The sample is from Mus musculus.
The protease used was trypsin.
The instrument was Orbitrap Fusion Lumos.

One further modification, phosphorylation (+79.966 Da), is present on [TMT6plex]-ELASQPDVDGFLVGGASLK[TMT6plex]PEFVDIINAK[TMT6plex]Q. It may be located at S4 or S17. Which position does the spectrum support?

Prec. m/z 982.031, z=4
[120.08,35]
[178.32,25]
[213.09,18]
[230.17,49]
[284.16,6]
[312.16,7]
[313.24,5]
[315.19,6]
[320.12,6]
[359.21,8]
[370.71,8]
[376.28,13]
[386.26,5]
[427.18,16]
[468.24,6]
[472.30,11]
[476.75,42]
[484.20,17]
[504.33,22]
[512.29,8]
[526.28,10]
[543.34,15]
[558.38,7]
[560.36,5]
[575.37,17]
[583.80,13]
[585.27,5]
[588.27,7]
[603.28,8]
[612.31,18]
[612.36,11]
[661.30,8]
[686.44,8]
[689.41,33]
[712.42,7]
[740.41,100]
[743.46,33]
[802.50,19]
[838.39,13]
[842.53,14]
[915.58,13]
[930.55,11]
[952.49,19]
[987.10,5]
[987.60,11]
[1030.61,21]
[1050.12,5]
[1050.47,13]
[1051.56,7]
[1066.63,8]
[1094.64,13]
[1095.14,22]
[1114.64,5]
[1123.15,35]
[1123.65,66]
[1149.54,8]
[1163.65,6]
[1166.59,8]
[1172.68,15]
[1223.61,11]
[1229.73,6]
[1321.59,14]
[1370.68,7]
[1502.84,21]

A fit to y_17++ at 1123.15, y_18++ at 1172.68 and b_10+ at 1321.59 is obtained with S4 and not with S17. Site = S4; peptide = [TMT6plex]-ELAS[Phospho]QPDVDGFLVGGASLK[TMT6plex]PEFVDIINAK[TMT6plex]Q.

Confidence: confident
Ion assignments:
- F immonium, 120.08
- int(PD), 213.09
- whole tag, 230.17
- int(PDV), 312.16
- int(DGF), 320.12
- b_1+, 359.21
- int(PDVD), 427.18
- b_2+, 472.30
- int(PDVDG), 484.20
- y_2+, 504.33
- b_3+, 543.34
- int(SLK[TMT6plex]), 558.38
- y_3+, 575.37
- int(PEFVD), 588.27
- b_4-H3PO4+, 612.36
- y_4+, 689.41
- b_5-H3PO4+, 740.41
- y_5+, 802.50
- b_5+, 838.39
- y_6+, 915.58
- y_12++, 930.55
- b_7-H3PO4+, 952.49
- y_13++, 987.10
- y_13++ 13C, 987.60
- y_7+, 1030.61
- b_7+, 1050.47
- b_8-H3PO4+, 1051.56
- y_16++, 1094.64
- y_16++ 13C, 1095.14
- y_17-NH3++, 1114.64
- y_17++, 1123.15
- y_17++ 13C, 1123.65
- b_8+, 1149.54
- b_9-H3PO4+, 1166.59
- y_18++, 1172.68
- b_10-H3PO4+, 1223.61
- b_10+, 1321.59
- b_11-H3PO4+, 1370.68
- y_11+, 1502.84